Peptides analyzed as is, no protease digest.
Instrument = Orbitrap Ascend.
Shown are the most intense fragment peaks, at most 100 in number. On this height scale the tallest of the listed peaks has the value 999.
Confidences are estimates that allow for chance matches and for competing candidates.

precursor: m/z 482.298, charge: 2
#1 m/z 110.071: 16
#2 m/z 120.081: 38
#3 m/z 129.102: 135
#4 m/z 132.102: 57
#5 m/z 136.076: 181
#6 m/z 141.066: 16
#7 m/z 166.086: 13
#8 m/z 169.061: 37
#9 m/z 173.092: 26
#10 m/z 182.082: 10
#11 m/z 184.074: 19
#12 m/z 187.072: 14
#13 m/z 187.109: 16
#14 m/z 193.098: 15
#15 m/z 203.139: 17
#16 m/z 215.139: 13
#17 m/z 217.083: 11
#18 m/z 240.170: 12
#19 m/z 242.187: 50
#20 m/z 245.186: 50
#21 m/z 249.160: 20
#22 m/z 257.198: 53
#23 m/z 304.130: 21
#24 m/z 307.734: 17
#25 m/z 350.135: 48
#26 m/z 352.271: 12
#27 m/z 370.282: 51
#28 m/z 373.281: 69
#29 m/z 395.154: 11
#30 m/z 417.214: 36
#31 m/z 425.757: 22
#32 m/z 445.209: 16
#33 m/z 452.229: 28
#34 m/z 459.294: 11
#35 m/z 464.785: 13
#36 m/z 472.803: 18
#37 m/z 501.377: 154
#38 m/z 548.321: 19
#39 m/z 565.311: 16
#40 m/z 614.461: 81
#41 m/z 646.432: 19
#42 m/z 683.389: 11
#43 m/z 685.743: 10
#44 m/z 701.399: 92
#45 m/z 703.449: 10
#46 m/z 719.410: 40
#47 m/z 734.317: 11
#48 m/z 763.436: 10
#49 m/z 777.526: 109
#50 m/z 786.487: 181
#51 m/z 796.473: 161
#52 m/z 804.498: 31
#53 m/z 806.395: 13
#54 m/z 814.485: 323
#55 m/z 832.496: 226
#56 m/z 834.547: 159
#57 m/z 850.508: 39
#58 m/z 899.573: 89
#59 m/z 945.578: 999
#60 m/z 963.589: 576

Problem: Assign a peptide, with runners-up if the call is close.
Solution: EGYIKKLL [99%]

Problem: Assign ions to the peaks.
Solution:
mz,ion
963.589,prec
814.485,b7-H2O
832.496,b7
136.076,imm Y
834.547,y7
501.377,y4
777.526,y6
701.399,b6-H2O
614.461,y5
373.281,y3
132.102,y1
370.282,internal IKK
245.186,y2
350.135,b3
719.410,b6
169.061,b2-H2O
804.498,a7
307.734,y5++
445.209,b4-H2O
187.072,b2

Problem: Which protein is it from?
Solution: Serine/threonine-protein phosphatase 4 regulatory subunit 3A (PPP4R3A, Q6IN85), residues 167 to 174 (not unique: other genes encoding it, 1).

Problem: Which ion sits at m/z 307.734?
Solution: It is y5++ at m/z 307.734: the last 5 residues (IKKLL), charge 2+.